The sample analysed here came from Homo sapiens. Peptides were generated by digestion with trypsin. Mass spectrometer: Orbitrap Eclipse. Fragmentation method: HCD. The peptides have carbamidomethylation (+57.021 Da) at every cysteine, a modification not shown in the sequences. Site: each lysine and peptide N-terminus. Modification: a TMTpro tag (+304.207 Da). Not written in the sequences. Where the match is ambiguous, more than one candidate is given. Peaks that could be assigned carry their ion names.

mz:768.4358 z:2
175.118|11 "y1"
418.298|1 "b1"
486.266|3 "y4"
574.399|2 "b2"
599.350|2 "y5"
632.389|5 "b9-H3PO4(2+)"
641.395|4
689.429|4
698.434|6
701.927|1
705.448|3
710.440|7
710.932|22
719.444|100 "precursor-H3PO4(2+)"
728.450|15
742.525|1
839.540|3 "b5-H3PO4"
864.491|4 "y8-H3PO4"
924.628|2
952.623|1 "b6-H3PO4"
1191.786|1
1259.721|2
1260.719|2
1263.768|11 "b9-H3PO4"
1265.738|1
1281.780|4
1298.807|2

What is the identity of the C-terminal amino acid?
That is arginine (R).

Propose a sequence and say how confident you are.
IRPVS(ph)LPVDR (99%)

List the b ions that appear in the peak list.
b1 and b2.

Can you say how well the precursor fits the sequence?
Since the calculated m/z is 768.4351, the error works out to +0.9 ppm.

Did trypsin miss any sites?
No, none.

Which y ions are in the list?
y1, y4 and y5.